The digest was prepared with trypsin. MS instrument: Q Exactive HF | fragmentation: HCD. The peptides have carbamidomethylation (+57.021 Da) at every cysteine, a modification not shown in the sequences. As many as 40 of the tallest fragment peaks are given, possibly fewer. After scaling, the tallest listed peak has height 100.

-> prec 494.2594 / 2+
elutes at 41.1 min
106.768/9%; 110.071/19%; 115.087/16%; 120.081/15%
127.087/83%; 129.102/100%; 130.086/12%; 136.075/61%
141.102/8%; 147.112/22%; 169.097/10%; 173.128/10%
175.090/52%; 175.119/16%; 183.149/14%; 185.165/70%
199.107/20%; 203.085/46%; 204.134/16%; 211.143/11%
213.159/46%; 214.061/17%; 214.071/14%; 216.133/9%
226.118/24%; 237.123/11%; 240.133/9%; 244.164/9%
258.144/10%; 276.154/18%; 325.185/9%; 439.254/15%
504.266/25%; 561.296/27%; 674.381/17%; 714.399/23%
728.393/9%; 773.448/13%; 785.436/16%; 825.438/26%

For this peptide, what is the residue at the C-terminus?
K (lysine).

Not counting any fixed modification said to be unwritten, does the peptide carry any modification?
No, none.

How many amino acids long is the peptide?
It has 9 residues.

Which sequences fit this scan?
AMAPILDEK 99%

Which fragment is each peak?
* 129.102 = y1-H2O
* 175.090 = a2
* 203.085 = b2
* 504.266 = y4
* 714.399 = y6
* 147.112 = y1
* 276.154 = y2
* 785.436 = y7
* 439.254 = internal PILD
* 130.086 = y1-NH3
* 258.144 = y2-H2O

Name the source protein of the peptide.
Small subunit processome component 20 homolog (Utp20, Q5XG71), residues 1616 to 1624.